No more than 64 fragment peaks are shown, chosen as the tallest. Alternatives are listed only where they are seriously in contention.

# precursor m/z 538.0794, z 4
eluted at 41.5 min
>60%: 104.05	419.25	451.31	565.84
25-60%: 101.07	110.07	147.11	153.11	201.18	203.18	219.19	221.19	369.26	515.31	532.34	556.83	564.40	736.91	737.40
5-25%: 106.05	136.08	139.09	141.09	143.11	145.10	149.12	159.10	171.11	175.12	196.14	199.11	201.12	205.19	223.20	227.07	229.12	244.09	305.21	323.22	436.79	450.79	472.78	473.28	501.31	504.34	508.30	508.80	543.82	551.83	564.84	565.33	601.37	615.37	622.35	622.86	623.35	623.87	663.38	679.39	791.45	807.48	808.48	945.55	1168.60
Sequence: [iTRAQ8plex]-K[iTRAQ8plex]YETVQDILK[iTRAQ8plex] (very strong, 99%)
PTMs: an iTRAQ 8-plex tag on the N-terminus, an iTRAQ 8-plex tag on K1 and an iTRAQ 8-plex tag on K10
Theoretical neutral mass: 2148.2922 Da
Precursor error: -1.7 ppm
Share of listed intensity explained: 34%
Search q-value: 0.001
Precursor neutral mass: 2148.288 Da
Residues whose order the peaks leave open: none
Fragment matches: imm Q = 101.07; imm Y = 136.08; tag ion = 305.21; b1++ = 369.26; b2++ = 450.79; y1 = 451.31; y6-H2O++ = 501.31; b3++ = 515.31; y7-H2O++ = 551.83; b4-H2O++ = 556.83; y2 = 564.40; b4++ = 565.84; b5++ = 615.37; b6++ = 679.39; b7++ = 736.91

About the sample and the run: Sample source (organism): Capra hircus. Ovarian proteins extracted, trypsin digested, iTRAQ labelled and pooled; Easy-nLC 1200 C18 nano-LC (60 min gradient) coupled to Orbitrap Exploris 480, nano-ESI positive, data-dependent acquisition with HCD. Sample conditions: strain: Anhui white goat; material: ovary; itraq mix: prepubertal and pubertal ovaries. Protein cleavage by trypsin.